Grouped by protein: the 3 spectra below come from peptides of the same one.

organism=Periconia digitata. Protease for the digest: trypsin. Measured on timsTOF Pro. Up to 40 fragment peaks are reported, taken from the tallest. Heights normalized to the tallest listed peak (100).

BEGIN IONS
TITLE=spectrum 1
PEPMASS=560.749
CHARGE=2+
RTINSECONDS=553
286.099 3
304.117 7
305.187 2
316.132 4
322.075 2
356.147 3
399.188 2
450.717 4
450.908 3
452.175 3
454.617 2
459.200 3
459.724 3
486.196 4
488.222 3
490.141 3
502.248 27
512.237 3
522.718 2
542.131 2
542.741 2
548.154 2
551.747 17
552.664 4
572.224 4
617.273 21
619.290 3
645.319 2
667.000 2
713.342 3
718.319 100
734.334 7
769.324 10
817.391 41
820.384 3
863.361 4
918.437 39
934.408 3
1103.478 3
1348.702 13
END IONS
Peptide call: SDTVTDPEEK
Chance of being right: 99%
Other possibilities: none in contention
Annotation: [(286.099, "b3-H2O"), (304.117, "b3"), (450.717, "y8-H2O 2+"), (459.724, "y8 2+"), (502.248, "y4"), (551.747, "precursor-H2O 2+"), (617.273, "y5"), (718.319, "y6"), (817.391, "y7"), (918.437, "y8")]

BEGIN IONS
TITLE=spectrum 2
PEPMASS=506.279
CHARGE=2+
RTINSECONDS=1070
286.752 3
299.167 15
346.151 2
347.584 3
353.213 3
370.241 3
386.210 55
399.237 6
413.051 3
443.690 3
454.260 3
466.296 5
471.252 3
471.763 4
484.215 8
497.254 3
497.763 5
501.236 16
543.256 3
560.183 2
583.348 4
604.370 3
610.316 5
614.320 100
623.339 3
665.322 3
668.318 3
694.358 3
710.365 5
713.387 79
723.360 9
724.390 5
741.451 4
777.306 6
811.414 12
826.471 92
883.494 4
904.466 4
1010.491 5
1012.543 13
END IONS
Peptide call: GQLVIDPNR
Chance of being right: 99%
Other possibilities: none in contention
Annotation: [(299.167, "b3"), (386.210, "y3"), (484.215, "y4-NH3"), (497.763, "precursor-NH3 2+"), (501.236, "y4"), (614.320, "y5"), (713.387, "y6"), (826.471, "y7")]

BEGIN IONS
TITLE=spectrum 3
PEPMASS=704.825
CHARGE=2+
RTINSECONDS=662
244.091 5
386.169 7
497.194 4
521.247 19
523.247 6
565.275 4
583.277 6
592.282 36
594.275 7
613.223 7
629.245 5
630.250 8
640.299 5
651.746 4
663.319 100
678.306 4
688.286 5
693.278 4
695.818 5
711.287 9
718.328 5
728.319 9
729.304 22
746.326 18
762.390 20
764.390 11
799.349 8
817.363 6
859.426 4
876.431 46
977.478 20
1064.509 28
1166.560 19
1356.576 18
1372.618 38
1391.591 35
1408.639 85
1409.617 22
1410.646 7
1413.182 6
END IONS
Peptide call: ENTSTNVAASQMR
Chance of being right: 99%
Other possibilities: none in contention
Annotation: [(244.091, "b2"), (521.247, "y4"), (583.277, "y11 2+"), (592.282, "y5"), (629.245, "b6-H2O"), (640.299, "y12 2+"), (663.319, "y6"), (695.818, "precursor-H2O 2+"), (718.328, "a7"), (728.319, "b7-H2O"), (729.304, "b7-NH3"), (746.326, "b7"), (762.390, "y7"), (799.349, "b8-H2O"), (817.363, "b8"), (876.431, "y8"), (977.478, "y9"), (1064.509, "y10"), (1408.639, "precursor")]

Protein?
UTP--glucose-1-phosphate uridylyltransferase (PDIGIT_LOCUS7501, A0A9W4UDY4).

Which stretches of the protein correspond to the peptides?
ENTSTNVAASQMR (34-46), SDTVTDPEEK (53-62), GQLVIDPNR (425-433).

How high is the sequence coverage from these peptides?
Covered residues: 32/518 (6%).